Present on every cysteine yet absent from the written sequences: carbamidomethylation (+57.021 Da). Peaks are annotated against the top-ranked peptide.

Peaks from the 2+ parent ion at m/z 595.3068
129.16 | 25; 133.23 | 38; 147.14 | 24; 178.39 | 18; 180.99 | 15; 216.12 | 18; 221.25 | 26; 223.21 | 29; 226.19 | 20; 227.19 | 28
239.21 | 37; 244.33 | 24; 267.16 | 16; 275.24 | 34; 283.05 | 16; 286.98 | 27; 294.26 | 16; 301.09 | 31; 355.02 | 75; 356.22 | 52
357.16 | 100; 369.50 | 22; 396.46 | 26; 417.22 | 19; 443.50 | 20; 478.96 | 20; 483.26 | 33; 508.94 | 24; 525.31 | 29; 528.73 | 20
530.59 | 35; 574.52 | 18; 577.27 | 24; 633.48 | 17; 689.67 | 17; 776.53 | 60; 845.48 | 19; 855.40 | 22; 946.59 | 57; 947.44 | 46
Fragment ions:
ion	m/z
y1-H2O	129.16
y1	147.14
a2	216.12
b2-H2O	226.19
b2-NH3	227.19
y2	275.24
b3	301.09
b5-H2O	483.26
y5	574.52
y7	776.53
y9	946.59
Possible identities:
  DQGLSDAEVKK, probability 99%
Mods: none | Molecular formula: C49H84N14O20 | Calculated monoisotopic mass: 1188.5986 Da | Mass error: +0.3 ppm | Cleavages seen: 6 of 10 | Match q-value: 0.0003 | Measured neutral mass: 1188.599 Da | Order taken from the database: D1-Q2, S5-D6, A7-V9

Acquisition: enzyme=trypsin. Precursors were fragmented using HCD. Fragment masses are of low resolution, good to about 0.5 m/z.